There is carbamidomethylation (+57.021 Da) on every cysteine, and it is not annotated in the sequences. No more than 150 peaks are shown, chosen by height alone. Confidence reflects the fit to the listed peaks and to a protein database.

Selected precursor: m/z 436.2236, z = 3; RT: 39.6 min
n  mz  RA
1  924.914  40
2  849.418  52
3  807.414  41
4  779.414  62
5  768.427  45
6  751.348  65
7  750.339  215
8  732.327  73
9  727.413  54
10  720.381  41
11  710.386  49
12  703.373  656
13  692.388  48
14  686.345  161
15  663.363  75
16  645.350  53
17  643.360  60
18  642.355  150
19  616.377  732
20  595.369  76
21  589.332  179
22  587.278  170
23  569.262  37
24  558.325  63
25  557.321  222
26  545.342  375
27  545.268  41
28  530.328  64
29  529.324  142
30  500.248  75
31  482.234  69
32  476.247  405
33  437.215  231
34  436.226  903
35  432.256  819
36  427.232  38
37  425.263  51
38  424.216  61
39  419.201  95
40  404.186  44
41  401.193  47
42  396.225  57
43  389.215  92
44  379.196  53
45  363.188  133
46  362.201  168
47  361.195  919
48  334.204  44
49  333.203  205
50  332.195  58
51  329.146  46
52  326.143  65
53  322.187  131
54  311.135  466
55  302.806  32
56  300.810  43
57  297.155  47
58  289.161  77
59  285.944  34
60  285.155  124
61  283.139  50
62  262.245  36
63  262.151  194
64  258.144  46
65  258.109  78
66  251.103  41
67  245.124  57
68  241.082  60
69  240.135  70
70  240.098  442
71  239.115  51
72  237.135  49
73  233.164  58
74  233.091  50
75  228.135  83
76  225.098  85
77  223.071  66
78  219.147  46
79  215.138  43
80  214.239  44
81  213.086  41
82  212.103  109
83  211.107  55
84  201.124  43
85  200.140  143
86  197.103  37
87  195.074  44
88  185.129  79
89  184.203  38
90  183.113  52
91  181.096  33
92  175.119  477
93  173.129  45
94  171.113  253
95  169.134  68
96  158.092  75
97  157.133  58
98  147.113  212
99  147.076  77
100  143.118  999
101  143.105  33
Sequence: RGFPVYSHTDK
Probability correct: 0.99
Other contenders: -
Mods: none
Formula: C59H87N17O17
Matched intensity: 22%
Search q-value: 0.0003
Protein's organism: Rattus norvegicus
Neutral mass: 1305.649 Da
Stretches of unproven order: R1-F3, T9-D10
Assignments: b3 (361.20) | b5 (557.32) | y6 (750.34) | y1 (147.11) | a3 (333.20) | y5 (587.28) | b3 M+1 (362.20) | a5 (529.32) | y3 (363.19) | y4 (500.25) | y6-H2O (732.33) | y4-H2O (482.23) | y6 M+1 (751.35) | a5 M+1 (530.33) | b5 M+1 (558.33) | a7 (779.41) | y7 (849.42) | a6 (692.39) | a3 M+1 (334.20) | b7 (807.41) | b6 (720.38) | b2-NH3 (197.10) | y5-H2O (569.26)

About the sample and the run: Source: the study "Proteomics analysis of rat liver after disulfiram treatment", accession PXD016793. Species: Rattus norvegicus. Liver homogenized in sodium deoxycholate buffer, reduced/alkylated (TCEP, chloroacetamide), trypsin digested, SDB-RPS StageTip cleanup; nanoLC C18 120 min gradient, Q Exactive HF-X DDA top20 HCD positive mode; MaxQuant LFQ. Conditions of this sample: strain: Sprague-Dawley; material: liver; treatment: none (standard diet alone); dose: 0 mg/kg body weight; medium: standard diet; time: 12 weeks. Proteolysis was carried out with trypsin. Ions fragmented via HCD.